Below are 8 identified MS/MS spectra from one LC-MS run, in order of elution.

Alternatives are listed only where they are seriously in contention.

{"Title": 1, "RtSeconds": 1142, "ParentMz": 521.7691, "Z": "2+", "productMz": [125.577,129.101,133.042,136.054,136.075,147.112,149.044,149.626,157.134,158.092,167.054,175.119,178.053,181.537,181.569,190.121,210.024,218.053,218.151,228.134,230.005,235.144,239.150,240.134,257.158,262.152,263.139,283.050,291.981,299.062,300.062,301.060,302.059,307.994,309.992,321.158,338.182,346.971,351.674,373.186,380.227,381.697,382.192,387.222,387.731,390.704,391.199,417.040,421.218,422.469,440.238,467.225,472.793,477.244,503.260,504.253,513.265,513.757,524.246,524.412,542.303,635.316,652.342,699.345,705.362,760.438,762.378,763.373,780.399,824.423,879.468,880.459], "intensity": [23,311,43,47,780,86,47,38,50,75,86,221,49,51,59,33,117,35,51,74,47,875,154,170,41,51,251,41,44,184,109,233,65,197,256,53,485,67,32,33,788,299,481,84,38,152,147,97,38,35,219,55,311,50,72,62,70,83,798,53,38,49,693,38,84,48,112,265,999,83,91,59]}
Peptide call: YVQKGEYR [near certain, 99%]
Modifications: none | Molecular formula: C47H71N13O14 | Calculated monoisotopic mass: 1041.5243 Da | Cleavages seen: 7 of 7 | Protein: CD44 antigen (CD44, P16070) | Location: 155-162 | Residues whose order the peaks leave open: none
Fragment assignments: 136.075 (immonium Y), 158.092 (y1-NH3+), 175.119 (y1+), 228.134 (internal VQ), 235.144 (a2+), 263.139 (b2+), 321.158 (y2-NH3+), 338.182 (y2+), 373.186 (b3-H2O+), 381.697 (y6-H2O++), 382.192 (y6-NH3++), 390.704 (y6++), 391.199 (b3+), 440.238 (y7++), 467.225 (y3+), 524.246 (y4+), 635.316 (y5-NH3+), 652.342 (y5+), 705.362 (b6+), 763.373 (y6-NH3+), 780.399 (y6+), 879.468 (y7+)

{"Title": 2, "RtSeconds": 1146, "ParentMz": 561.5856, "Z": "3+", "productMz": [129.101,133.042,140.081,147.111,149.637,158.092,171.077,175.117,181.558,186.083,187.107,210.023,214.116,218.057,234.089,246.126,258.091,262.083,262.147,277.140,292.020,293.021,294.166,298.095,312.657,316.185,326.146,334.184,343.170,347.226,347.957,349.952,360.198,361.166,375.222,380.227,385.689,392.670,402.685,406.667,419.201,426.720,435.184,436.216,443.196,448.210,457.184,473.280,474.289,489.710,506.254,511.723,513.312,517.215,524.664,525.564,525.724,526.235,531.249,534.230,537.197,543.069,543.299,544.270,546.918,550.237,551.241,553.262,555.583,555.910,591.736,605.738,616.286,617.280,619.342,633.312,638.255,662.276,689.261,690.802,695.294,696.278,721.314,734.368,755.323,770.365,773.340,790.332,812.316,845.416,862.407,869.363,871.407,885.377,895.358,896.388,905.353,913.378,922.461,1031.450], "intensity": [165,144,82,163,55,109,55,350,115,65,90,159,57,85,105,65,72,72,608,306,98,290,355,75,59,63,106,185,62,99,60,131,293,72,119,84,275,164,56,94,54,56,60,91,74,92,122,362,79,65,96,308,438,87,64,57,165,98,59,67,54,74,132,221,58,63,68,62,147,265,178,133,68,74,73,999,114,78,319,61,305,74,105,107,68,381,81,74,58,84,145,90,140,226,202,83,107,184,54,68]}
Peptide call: HRPC(+57.02)TC(+57.02)THC(+57.02)IGQR [near certain, 99%]
Modifications: carbamidomethylation on C4, carbamidomethylation on C6 and carbamidomethylation on C9 | Molecular formula: C65H107N27O20S3 | Calculated monoisotopic mass: 1681.7348 Da | Cleavages seen: 11 of 12 | Protein: CMP-N-acetylneuraminate-beta-galactosamide-alpha-2,3-sialyltransferase 1 (ST3GAL1, Q11201) | Location: 56-68 | Residues whose order the peaks leave open: P3-C4
Fragment assignments: 133.042 (immonium C(cam)), 158.092 (y1-NH3+), 175.117 (y1+), 187.107 (b3-H2O++), 234.089 (internal C(+57.02)T-CO), 258.091 (internal PC(+57.02)), 262.083 (internal C(+57.02)T), 277.140 (b2-NH3+), 294.166 (b2+), 298.095 (internal HC(+57.02)), 343.170 (y3-NH3+), 360.198 (y3+), 385.689 (y6++), 406.667 (b6++), 436.216 (y7++), 457.184 (b7++), 473.280 (y4+), 517.215 (b8-NH3++), 525.724 (b8++), 534.230 (b4-NH3+), 551.241 (b4+), 555.583 (prec-H2O+++), 555.910 (prec-NH3+++), 605.738 (b9++), 616.286 (y5-NH3+), 633.312 (y5+), 638.255 (y10-NH3++), 662.276 (b10++), 690.802 (b11++), 695.294 (y11++), 770.365 (y6+), 773.340 (y12++), 812.316 (b6+), 871.407 (y7+), 885.377 (a7+), 895.358 (b7-H2O+), 913.378 (b7+), 1031.450 (y8+)

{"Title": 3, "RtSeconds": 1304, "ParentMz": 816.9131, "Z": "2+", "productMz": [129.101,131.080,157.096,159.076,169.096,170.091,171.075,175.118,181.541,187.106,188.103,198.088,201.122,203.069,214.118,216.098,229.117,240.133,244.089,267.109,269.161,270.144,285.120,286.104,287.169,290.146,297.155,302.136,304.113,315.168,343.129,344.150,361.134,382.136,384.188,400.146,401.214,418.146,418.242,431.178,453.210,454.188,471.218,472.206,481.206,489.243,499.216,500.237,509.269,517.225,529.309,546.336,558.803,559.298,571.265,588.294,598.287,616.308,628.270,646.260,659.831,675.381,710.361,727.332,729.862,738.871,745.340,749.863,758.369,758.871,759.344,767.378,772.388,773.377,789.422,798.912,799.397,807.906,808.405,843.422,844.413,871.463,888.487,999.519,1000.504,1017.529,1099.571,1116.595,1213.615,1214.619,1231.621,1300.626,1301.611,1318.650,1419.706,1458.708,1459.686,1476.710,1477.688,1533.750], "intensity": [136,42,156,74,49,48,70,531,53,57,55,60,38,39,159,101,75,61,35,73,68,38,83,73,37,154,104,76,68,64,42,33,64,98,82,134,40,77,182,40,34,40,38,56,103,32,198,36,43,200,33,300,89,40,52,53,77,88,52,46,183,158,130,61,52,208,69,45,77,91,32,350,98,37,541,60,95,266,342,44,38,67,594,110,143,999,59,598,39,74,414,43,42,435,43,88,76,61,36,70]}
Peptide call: VGGTSDVEVNEKKDR [near certain, 99%]
Modifications: none | Molecular formula: C66H113N21O27 | Calculated monoisotopic mass: 1631.8115 Da | Cleavages seen: 14 of 14 | Protein: 60 kDa heat shock protein, mitochondrial (HSPD1, P10809) | Location: 406-420 | Residues whose order the peaks leave open: none
Fragment assignments: 129.101 (a2+), 131.080 (internal GT-CO), 157.096 (b2+), 159.076 (internal GT), 175.118 (y1+), 198.088 (internal GGT-H2O), 201.122 (internal VE-CO), 214.118 (b3+), 216.098 (internal GGT), 229.117 (internal VE), 286.104 (internal TSD-H2O), 287.169 (a4+), 290.146 (y2+), 297.155 (b4-H2O+), 302.136 (internal SDV), 304.113 (internal TSD), 315.168 (b4+), 361.134 (internal GTSD), 384.188 (b5-H2O+), 401.214 (y3-NH3+), 418.242 (y3+), 431.178 (internal SDVE), 472.206 (internal EVNE), 499.216 (b6-H2O+), 509.269 (y8++), 517.225 (b6+), 529.309 (y4-NH3+), 546.336 (y4+), 558.803 (y9++), 598.287 (b7-H2O+), 616.308 (y10++), 659.831 (y11++), 675.381 (y5+), 710.361 (y12++), 727.332 (b8-H2O+), 729.862 (b14++), 738.871 (y13++), 745.340 (b8+), 758.369 (y14-H2O++), 758.871 (y14-NH3++), 767.378 (y14++), 772.388 (y6-NH3+), 789.422 (y6+), 807.906 (prec-H2O++), 808.405 (prec-NH3++), 844.413 (b9+), 871.463 (y7-NH3+), 888.487 (y7+), 999.519 (y8-H2O+), 1000.504 (y8-NH3+), 1017.529 (y8+), 1099.571 (y9-NH3+), 1116.595 (y9+), 1213.615 (y10-H2O+), 1214.619 (y10-NH3+), 1231.621 (y10+), 1300.626 (y11-H2O+), 1301.611 (y11-NH3+), 1318.650 (y11+), 1419.706 (y12+), 1458.708 (b14+), 1459.686 (y13-NH3+), 1476.710 (y13+), 1533.750 (y14+)

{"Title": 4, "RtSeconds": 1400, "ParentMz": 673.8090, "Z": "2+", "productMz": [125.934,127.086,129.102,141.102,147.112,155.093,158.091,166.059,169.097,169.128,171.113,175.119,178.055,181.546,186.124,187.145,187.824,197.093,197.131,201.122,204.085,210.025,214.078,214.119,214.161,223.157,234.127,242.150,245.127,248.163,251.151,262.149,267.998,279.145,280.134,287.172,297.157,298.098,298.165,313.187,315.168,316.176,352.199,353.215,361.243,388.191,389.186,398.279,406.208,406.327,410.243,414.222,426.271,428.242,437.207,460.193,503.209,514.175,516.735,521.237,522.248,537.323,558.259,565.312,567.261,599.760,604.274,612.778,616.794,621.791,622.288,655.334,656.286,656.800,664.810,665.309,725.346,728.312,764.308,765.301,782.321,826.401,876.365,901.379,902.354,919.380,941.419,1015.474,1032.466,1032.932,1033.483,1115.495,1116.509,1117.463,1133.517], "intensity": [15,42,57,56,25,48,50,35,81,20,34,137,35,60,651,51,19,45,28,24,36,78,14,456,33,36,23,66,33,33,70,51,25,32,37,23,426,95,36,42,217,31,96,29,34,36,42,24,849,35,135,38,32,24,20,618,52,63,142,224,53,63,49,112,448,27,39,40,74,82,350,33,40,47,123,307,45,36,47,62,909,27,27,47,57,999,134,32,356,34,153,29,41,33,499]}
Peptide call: NVTLHC(+57.02)TDGSSR [near certain, 99%]
Modifications: carbamidomethylation on C6 | Molecular formula: C52H87N19O21S | Calculated monoisotopic mass: 1345.6045 Da | Cleavages seen: 10 of 11 | Protein: Mucin-5AC (MUC5AC, P98088) | Location: 5591-5602 | Residues whose order the peaks leave open: G9-S10
Fragment assignments: 158.091 (y1-NH3+), 175.119 (y1+), 186.124 (a2+), 197.093 (b2-NH3+), 214.119 (b2+), 223.157 (internal LH-CO), 245.127 (y2-NH3+), 251.151 (internal LH), 262.149 (y2+), 287.172 (a3+), 297.157 (b3-H2O+), 298.098 (internal HC(+57.02)), 315.168 (b3+), 352.199 (internal TLH), 388.191 (y4-H2O+), 389.186 (y4-NH3+), 406.208 (y4+), 410.243 (b4-H2O+), 428.242 (b4+), 460.193 (y8++), 514.175 (internal HC(+57.02)TD), 516.735 (y9++), 521.237 (y5+), 537.323 (a5+), 558.259 (y10-H2O++), 565.312 (b5+), 567.261 (y10++), 604.274 (y6-H2O+), 616.794 (y11++), 622.288 (y6+), 664.810 (prec-H2O++), 665.309 (prec-NH3++), 725.346 (b6+), 764.308 (y7-H2O+), 765.301 (y7-NH3+), 782.321 (y7+), 826.401 (b7+), 901.379 (y8-H2O+), 902.354 (y8-NH3+), 919.380 (y8+), 941.419 (b8+), 1032.466 (y9+), 1115.495 (y10-H2O+), 1133.517 (y10+)

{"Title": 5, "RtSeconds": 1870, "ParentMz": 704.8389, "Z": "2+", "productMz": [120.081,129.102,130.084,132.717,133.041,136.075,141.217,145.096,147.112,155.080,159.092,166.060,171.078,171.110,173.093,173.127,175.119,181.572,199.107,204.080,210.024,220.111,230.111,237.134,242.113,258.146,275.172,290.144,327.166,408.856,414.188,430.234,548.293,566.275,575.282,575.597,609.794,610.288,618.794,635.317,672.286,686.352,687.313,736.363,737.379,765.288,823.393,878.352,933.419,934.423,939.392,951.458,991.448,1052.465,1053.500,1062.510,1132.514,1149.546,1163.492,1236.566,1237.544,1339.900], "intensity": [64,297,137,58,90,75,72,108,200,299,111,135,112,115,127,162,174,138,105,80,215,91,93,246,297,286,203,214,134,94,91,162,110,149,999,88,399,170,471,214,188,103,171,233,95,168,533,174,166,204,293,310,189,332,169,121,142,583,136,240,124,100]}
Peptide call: ATSPTQSTSSWQK [near certain, 99%]
Modifications: none | Molecular formula: C59H93N17O23 | Calculated monoisotopic mass: 1407.6630 Da | Cleavages seen: 9 of 12 | Protein: Mucin-5AC (MUC5AC, P98088) | Residues whose order the peaks leave open: A1-T2, P4-T5, S10-W11
Fragment assignments: 129.102 (y1-H2O+), 130.084 (y1-NH3+), 145.096 (a2+), 147.112 (y1+), 155.080 (b2-H2O+), 159.092 (immonium W), 173.093 (b2+), 199.107 (internal PT), 242.113 (b3-H2O+), 258.146 (y2-NH3+), 275.172 (y2+), 327.166 (internal PTQ), 548.293 (y4+), 566.275 (y10-H2O++), 575.282 (y10++), 609.794 (y11-H2O++), 610.288 (y11-NH3++), 618.794 (y11++), 635.317 (y5+), 736.363 (y6+), 823.393 (y7+), 934.423 (y8-NH3+), 951.458 (y8+), 1132.514 (y10-NH3+), 1149.546 (y10+), 1236.566 (y11+)

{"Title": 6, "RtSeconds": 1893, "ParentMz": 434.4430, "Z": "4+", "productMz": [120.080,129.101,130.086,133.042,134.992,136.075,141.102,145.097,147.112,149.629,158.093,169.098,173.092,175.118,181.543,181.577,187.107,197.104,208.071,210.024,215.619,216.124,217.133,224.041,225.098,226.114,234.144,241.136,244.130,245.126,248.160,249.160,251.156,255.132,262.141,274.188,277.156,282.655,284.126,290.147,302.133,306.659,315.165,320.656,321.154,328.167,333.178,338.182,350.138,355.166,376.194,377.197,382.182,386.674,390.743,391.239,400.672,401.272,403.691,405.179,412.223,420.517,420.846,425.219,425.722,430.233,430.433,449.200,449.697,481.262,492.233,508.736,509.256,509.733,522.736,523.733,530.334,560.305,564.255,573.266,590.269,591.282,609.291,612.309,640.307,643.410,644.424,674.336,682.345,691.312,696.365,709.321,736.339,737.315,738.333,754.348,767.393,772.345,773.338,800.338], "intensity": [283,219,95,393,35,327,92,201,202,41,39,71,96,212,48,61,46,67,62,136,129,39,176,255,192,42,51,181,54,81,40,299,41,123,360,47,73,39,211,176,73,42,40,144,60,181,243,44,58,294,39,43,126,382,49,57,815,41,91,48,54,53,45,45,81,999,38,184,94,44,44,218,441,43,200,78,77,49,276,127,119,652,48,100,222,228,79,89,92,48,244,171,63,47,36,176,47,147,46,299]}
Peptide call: GRTGHMC(+57.02)PFTC(+57.02)PADK [near certain, 99%]
Modifications: carbamidomethylation on C7 and carbamidomethylation on C11 | Molecular formula: C71H111N23O22S3 | Calculated monoisotopic mass: 1733.7436 Da | Cleavages seen: 11 of 14 | Protein: Mucin-5AC (MUC5AC, P98088) | Location: 5206-5220 | Residues whose order the peaks leave open: G1-T3, G4-H5
Fragment assignments: 120.080 (immonium F), 129.101 (y1-H2O+), 130.086 (y1-NH3+), 133.042 (immonium C(cam)), 141.102 (internal PA-CO), 147.112 (y1+), 158.093 (b3++), 169.098 (internal PA), 197.104 (b2-NH3+), 215.619 (y4++), 244.130 (y2-H2O+), 255.132 (b5++), 262.141 (y2+), 284.126 (internal PAD), 315.165 (y3-H2O+), 320.656 (b6++), 333.178 (y3+), 355.166 (b4-NH3+), 400.672 (b7++), 412.223 (y4-H2O+), 430.233 (y4+), 449.200 (b8++), 481.262 (a5+), 492.233 (b5-NH3+), 509.256 (b5+), 522.736 (b9++), 564.255 (b10-H2O++), 573.266 (b10++), 590.269 (y5+), 612.309 (a6+), 640.307 (b6+), 691.312 (y6+), 737.315 (b13++), 800.338 (b7+)

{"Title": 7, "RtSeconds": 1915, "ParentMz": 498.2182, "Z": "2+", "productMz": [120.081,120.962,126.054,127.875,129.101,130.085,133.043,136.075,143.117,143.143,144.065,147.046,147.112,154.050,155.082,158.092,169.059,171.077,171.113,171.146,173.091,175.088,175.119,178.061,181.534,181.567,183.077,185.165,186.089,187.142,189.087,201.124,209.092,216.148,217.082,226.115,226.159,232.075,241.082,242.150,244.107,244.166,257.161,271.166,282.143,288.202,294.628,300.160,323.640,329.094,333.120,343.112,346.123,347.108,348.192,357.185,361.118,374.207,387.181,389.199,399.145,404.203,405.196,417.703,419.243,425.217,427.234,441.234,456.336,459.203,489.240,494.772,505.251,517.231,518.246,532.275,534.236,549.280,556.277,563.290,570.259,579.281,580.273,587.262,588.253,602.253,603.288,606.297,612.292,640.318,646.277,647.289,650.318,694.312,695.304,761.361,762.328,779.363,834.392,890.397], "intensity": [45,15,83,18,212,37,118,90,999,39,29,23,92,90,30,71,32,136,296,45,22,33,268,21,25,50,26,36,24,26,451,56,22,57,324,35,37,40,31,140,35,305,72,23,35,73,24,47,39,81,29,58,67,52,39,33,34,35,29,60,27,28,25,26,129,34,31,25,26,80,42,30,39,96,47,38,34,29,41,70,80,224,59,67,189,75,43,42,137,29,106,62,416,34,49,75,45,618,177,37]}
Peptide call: SEEAC(+57.02)MLR [near certain, 99%]
Modifications: carbamidomethylation on C5 | Molecular formula: C38H66N12O15S2 | Calculated monoisotopic mass: 994.4212 Da | Cleavages seen: 6 of 7 | Protein: Kunitz-type protease inhibitor 2 (SPINT2, O43291) | Location: 175-182 | Residues whose order the peaks leave open: S1-E2
Fragment assignments: 133.043 (immonium C(cam)), 158.092 (y1-NH3+), 175.119 (y1+), 189.087 (a2+), 217.082 (b2+), 288.202 (y2+), 346.123 (b3+), 361.118 (internal EAC(+57.02)), 399.145 (b4-H2O+), 419.243 (y3+), 579.281 (y4+), 650.318 (y5+), 762.328 (y6-NH3+), 779.363 (y6+), 890.397 (y7-H2O+)

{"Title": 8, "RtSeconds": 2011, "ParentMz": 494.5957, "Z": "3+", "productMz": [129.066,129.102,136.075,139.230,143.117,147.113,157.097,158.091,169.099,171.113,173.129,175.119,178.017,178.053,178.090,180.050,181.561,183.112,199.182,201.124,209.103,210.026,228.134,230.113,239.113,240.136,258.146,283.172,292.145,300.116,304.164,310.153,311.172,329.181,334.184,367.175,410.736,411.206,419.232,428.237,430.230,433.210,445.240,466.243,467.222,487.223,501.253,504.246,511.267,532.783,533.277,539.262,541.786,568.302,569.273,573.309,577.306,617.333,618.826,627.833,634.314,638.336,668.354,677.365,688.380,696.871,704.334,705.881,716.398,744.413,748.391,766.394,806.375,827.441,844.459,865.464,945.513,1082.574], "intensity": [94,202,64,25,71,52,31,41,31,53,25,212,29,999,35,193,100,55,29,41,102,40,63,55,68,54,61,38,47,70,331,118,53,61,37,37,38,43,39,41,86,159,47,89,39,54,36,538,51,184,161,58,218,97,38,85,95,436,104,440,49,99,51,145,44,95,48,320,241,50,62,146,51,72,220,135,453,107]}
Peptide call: AGVTAHTQVLAEER [near certain, 99%]
Modifications: none | Molecular formula: C62H104N20O22 | Calculated monoisotopic mass: 1480.7634 Da | Cleavages seen: 13 of 13 | Protein: Semaphorin-3B (SEMA3B, Q13214) | Location: 608-621 | Residues whose order the peaks leave open: none
Fragment assignments: 129.066 (b2+), 158.091 (y1-NH3+), 173.129 (internal VT-CO), 175.119 (y1+), 201.124 (internal VT), 209.103 (internal AH), 228.134 (b3+), 240.136 (internal GVT-H2O), 258.146 (internal GVT), 292.145 (internal TAH-H2O), 304.164 (y2+), 310.153 (internal TAH), 311.172 (b4-H2O+), 329.181 (b4+), 367.175 (internal HTQ), 411.206 (internal TAHT), 433.210 (y3+), 466.243 (internal HTQV), 487.223 (y4-NH3+), 504.246 (y4+), 532.783 (y9-H2O++), 533.277 (y9-NH3++), 541.786 (y9++), 568.302 (y10-H2O++), 577.306 (y10++), 617.333 (y5+), 618.826 (y11-H2O++), 627.833 (y11++), 638.336 (b7+), 668.354 (y12-H2O++), 677.365 (y12++), 696.871 (y13-H2O++), 705.881 (y13++), 716.398 (y6+), 748.391 (b8-H2O+), 766.394 (b8+), 827.441 (y7-NH3+), 844.459 (y7+), 865.464 (b9+), 945.513 (y8+), 1082.574 (y9+)

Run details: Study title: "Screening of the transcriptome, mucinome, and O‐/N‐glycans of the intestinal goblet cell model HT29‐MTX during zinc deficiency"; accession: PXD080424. Derived from Homo sapiens. The proteins underwent trypsin digestion. Fragmentation: HCD; instrument: Orbitrap Eclipse.